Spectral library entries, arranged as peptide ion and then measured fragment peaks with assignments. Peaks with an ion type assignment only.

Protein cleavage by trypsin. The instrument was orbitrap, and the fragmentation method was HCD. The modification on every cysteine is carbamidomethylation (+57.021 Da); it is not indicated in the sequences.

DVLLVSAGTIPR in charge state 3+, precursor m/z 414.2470
```text
175.118: 4 [y1]
185.164: 18 [int VL-CO]
187.107: 100 [a2]
199.180: 34 [int LL-CO]
213.160: 3 [int VL]
215.101: 23 [b2]
227.175: 25 [int LL]
255.144: 8 [y2-NH3]
272.170: 10 [y2]
328.185: 7 [b3]
468.290: 4 [y4-H2O]
525.313: 14 [y5-H2O]
596.348: 12 [y6-H2O]
614.352: 3 [y6]
683.382: 40 [y7-H2O]
782.445: 16 [y8-H2O]
800.452: 2 [y8]
```
Chance of being right: 99%

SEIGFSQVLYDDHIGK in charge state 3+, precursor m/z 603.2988
```text
120.081: 38 [immonium F]
129.102: 82 [y1-H2O]
130.086: 58 [y1-NH3]
136.076: 30 [immonium Y]
147.113: 55 [y1]
189.087: 98 [a2]
204.135: 12 [y2]
217.082: 100 [b2]
315.166: 18 [int SQV]
330.166: 19 [b3]
454.273: 17 [y4]
569.299: 17 [y5]
684.327: 23 [y6]
749.356: 16 [b7]
847.401: 63 [y7]
960.474: 78 [y8]
1059.541: 30 [y9]
```
Chance of being right: 99%

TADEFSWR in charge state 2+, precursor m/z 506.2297
```text
120.081: 27 [immonium F]
145.097: 98 [a2]
173.093: 42 [b2]
175.120: 22 [y1]
448.232: 17 [y3]
595.299: 40 [y4]
724.347: 36 [y5]
821.369: 11 [y6-H2O]
839.366: 100 [y6]
910.400: 22 [y7]
```
Chance of being right: 99%

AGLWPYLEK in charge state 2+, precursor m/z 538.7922
```text
129.066: 7 [b2]
129.103: 10 [y1-H2O]
130.086: 8 [y1-NH3]
147.113: 20 [y1]
159.092: 73 [immonium W]
242.151: 11 [b3]
276.155: 8 [y2]
389.240: 12 [y3]
409.709: 8 [y6-NH3++]
428.229: 11 [b4]
552.301: 8 [y4]
649.356: 100 [y5]
835.432: 34 [y6]
```
Chance of being right: 99%

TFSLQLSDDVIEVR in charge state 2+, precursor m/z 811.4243
```text
120.081: 18 [immonium F]
173.129: 13 [int SL-CO]
175.119: 15 [y1]
201.125: 11 [int SL]
221.129: 53 [a2]
242.151: 13 [int LQ]
249.125: 30 [b2]
274.189: 10 [y2]
318.146: 25 [b3-H2O]
329.183: 11 [int SLQ]
336.157: 22 [b3]
403.233: 17 [y3]
431.230: 14 [b4-H2O]
615.388: 13 [y5]
730.413: 17 [y6]
845.435: 25 [y7]
932.466: 100 [y8]
1045.556: 83 [y9]
1156.583: 24 [y10-NH3]
1173.607: 40 [y10]
1286.682: 20 [y11]
1373.740: 29 [y12]
```
Chance of being right: 99%

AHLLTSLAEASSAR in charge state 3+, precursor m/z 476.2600
```text
175.119: 30 [y1]
209.103: 16 [b2]
210.615: 13 [y4++]
322.188: 40 [b3]
333.187: 26 [y3]
420.222: 70 [y4]
491.257: 100 [y5]
602.288: 18 [y6-H2O]
605.340: 29 [b6-H2O]
620.297: 69 [y6]
623.355: 34 [b6]
691.337: 41 [y7]
718.426: 29 [b7-H2O]
736.438: 21 [b7]
```
Chance of being right: 99%